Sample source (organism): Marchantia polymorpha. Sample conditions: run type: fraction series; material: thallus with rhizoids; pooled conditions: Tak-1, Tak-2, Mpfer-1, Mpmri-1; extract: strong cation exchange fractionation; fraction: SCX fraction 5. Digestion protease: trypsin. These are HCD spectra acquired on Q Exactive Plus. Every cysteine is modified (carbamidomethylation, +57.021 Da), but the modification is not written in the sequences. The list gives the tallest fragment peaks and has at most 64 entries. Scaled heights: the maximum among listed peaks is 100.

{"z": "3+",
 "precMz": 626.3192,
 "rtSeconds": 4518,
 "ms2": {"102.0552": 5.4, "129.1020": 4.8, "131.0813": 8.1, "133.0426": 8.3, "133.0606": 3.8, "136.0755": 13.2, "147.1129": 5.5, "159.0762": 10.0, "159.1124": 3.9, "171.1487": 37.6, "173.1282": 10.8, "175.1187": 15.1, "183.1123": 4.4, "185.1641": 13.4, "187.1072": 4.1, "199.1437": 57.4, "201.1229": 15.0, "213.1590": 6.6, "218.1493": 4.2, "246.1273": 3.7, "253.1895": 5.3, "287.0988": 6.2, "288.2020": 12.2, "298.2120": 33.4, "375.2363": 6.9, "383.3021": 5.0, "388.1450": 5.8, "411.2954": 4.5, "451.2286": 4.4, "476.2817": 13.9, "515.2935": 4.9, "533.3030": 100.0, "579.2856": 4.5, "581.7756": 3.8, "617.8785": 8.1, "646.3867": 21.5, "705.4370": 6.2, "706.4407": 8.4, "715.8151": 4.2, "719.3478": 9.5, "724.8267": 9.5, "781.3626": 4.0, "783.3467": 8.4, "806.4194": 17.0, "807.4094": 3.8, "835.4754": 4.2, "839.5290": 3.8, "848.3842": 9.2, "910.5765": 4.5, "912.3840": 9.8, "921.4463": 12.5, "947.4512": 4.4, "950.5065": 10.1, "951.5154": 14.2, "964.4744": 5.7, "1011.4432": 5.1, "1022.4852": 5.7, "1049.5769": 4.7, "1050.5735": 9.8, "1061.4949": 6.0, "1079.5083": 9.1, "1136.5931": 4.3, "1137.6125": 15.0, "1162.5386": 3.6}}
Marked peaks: 133.0426 immonium C(cam); 171.1487 a2; 173.1282 int(SL-CO); 175.1187 y1; 183.1123 int(SL-H2O); 185.1641 int(VI-CO); 199.1437 b2; 201.1229 int(SL); 213.1590 int(VI); 287.0988 int(GGGD); 288.2020 y2; 298.2120 b3; 375.2363 y3; 383.3021 a4; 411.2954 b4; 476.2817 y4; 515.2935 y5-H2O; 533.3030 y5; 581.7756 y11-H2O++; 646.3867 y6; 724.8267 y15-H2O++; 781.3626 y16-H2O++; 806.4194 y7; 921.4463 y8; 1022.4852 y9; 1061.4949 y10-H2O; 1079.5083 y10
Best match: VVVIGGGDTGTDCIGTSLR
Conf.: high, 99%
Runners-up: none
Modified residues: only the fixed ones
Molecular formula: C77H133N23O29S
Calculated monoisotopic mass: 1875.9360 Da
Error: -0.1 ppm
Matched intensity: 65%
Bonds covered: 13 of 18
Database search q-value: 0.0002
Precursor neutral mass: 1875.936 Da
Further peaks fit a co-eluting peptide: SAENSLYVVEGM(ox)QFER (3+, m/z 625.63): 159.0762 b2; 451.2286 y3; 579.2856 y4; 783.3467 y6; 912.3840 y7